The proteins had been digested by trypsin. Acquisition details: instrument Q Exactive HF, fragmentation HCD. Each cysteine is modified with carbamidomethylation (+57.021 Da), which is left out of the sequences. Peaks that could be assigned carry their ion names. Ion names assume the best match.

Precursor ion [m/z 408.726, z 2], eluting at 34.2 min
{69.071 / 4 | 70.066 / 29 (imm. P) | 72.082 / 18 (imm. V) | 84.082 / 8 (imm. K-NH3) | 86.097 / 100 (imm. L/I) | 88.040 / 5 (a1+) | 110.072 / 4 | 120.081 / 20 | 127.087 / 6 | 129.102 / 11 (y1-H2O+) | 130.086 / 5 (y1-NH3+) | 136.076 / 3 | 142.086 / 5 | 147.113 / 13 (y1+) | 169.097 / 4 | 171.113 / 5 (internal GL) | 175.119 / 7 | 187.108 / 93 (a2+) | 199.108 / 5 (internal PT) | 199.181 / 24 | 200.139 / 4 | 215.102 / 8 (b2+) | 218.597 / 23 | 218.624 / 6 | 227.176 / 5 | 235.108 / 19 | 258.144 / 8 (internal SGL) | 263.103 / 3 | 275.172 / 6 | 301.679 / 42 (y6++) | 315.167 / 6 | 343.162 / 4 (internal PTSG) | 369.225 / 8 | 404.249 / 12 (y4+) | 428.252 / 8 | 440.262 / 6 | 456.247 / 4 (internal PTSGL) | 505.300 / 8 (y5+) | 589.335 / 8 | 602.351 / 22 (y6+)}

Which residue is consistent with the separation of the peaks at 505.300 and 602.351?
For a gap of 97.051, the match is proline (P), with residue mass 97.053.

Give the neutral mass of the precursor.
Mass (neutral) 815.437 Da, computed as (m/z − 1.00728) × 2.

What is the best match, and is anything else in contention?
  DVPTSGLK | 98%

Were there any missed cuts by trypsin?
None.

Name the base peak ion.
What appears at m/z 86.097 is imm. L/I, namely the immonium ion of leucine or isoleucine.

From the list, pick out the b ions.
b2.